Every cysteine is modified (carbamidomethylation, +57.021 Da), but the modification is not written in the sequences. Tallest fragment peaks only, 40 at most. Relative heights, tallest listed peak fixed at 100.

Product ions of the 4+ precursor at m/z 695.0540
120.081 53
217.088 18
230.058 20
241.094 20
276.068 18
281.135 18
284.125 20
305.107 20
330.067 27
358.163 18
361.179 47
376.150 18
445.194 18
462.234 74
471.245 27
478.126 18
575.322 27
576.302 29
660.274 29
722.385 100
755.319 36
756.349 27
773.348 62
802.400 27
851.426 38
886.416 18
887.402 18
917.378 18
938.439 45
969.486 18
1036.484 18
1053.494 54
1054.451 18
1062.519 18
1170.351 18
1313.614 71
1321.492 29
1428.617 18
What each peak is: y3 at 361.179, y4 at 462.234, y5 at 575.322, y6 at 722.385, y7 at 851.426, y9 at 1053.494, y11 at 1313.614, y12 at 1428.617, b9 at 886.416, b8-H2O at 755.319, int(DC) at 276.068, int(DPY) at 376.150, int(SDCD) at 478.126, imm F at 120.081
Possible identities:
1. TDADAADLITSDCDPYDSEFITGER: 90%
Mods: only the fixed ones | Chemical formula: C115H173N29O49S | Explained intensity: 50% | Bonds covered: 9 of 24 | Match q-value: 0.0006 | Protein: Isocitrate lyase (aceA, P0A9G6) | Protein positions: 233-257 | Organism: Escherichia coli | Precursor neutral mass: 2776.187 Da | Order not shown by the fragments: T1-I9, T10-C13, P15-Y16, D17-S18, G23-R25

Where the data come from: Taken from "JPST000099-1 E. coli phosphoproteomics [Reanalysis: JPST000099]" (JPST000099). The sample is from Escherichia coli. Recorded for this sample: extract: phosphopeptide enrichment. The enzyme used for digestion was trypsin. Analysis was carried out on TripleTOF 5600.